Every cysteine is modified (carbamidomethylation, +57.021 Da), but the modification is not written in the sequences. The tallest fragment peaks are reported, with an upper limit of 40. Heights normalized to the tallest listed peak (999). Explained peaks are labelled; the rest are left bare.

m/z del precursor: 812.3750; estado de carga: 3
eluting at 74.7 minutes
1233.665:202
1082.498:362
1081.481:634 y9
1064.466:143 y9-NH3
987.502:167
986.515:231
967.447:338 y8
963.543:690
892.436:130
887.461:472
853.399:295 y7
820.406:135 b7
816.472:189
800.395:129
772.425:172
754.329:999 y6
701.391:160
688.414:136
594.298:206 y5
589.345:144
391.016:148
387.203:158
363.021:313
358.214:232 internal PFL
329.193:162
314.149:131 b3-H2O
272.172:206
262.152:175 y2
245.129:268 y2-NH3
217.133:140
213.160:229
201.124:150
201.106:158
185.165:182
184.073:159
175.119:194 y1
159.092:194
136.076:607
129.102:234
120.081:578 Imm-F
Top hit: FSPMPFLFCNINNVCNFASR
Match probability: 90%
Could also be: none found
Modifications: only the fixed ones; Calculated mass: 2434.1021 Da; Error: +0.5 ppm; Matched intensity: 41%; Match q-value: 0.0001; Protein: Collagen alpha-1(IV) chain (col4a1, A0A8N7UT91); Observed mass: 2434.103 Da; Order not fixed by the main ion series: F1-L7, F8-I11, N16-A18

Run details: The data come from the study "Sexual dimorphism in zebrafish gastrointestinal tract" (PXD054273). The sample was taken from Danio rerio. Conditions of this sample: material: gastrointestinal tract. Proteins were digested with trypsin. Instrument and fragmentation method: Q Exactive HF, HCD.